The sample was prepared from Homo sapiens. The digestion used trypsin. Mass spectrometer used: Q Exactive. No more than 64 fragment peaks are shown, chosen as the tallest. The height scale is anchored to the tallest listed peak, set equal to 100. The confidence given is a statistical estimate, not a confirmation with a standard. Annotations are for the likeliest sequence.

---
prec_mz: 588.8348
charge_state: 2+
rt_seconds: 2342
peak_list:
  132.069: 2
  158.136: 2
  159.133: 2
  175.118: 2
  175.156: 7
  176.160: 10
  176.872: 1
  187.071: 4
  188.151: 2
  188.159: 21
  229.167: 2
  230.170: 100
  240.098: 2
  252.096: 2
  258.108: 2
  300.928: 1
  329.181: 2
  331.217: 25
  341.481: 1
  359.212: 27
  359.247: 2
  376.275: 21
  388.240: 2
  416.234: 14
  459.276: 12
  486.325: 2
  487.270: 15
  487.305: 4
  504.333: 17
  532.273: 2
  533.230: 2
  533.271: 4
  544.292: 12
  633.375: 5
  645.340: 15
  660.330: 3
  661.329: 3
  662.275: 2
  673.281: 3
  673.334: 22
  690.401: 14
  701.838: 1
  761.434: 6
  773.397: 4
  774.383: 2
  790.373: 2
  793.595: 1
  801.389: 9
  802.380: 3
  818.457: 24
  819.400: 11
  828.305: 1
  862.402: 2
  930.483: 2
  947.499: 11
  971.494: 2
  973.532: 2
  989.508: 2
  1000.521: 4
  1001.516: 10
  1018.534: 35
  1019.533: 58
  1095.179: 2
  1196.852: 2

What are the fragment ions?
whole tag	230.170
int AGE-18	240.098
int AGE	258.108
a1	331.217
b1	359.212
y1-17	359.247
y1	376.275
a2	388.240
b2	416.234
a3	459.276
y2-18	486.325
b3	487.270
y2-17	487.305
y2	504.333
b4	544.292
y3	633.375
a5	645.340
b5	673.334
y4	690.401
y5	761.434
a6	773.397
b6	801.389
y6	818.457

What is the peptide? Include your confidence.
{"[+229.1629]-EGAGEQK[+229.1629]": "99%"}

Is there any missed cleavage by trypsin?
None.

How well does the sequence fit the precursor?
Against the calculated m/z of 588.8349, the error is -0.1 ppm.

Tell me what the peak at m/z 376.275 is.
You are looking at y1 at m/z 376.275, which corresponds to the last residue (K), charge 1+.

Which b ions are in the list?
b1, b2, b3, b4, b5 and b6.